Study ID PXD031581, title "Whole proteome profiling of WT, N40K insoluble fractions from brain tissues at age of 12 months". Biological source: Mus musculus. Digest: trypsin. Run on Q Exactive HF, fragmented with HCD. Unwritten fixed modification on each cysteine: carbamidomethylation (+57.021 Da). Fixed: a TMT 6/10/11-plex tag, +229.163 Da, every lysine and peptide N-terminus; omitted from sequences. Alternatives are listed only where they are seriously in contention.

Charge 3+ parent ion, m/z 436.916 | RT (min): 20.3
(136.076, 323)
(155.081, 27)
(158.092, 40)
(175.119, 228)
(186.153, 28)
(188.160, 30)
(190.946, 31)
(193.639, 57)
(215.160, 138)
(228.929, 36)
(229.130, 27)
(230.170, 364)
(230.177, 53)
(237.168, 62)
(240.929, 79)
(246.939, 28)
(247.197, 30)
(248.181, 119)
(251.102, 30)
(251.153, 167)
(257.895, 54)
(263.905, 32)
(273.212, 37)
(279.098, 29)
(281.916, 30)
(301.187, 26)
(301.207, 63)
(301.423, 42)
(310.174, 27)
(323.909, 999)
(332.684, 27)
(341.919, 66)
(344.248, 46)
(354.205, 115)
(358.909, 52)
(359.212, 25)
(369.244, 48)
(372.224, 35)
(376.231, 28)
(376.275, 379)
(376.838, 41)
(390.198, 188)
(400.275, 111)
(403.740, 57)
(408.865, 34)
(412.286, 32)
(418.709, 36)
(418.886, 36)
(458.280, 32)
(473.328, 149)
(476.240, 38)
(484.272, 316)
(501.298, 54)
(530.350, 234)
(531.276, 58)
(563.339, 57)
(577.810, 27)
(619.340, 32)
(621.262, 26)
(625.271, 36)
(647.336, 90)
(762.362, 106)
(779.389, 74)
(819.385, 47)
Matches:
  RDYN(+0.98)GPK	0.99
Modified residues: deamidation on N4
Chemical formula: C52[13C]8H95N13[15N]2O17
Theoretical neutral mass: 1307.7239 Da
Neutral mass: 1307.726 Da
Peaks accounted for:
376.275 → y1
230.170 → tag ion
136.076 → imm Y
484.272 → b2-NH3
530.350 → y3
390.198 → b4^2
251.153 → b2^2
473.328 → y2
762.362 → b4-NH3
647.336 → b3-NH3
779.389 → b4
237.168 → y2^2
193.639 → b1^2
501.298 → b2
819.385 → b5-NH3
418.709 → b5^2
332.684 → b3^2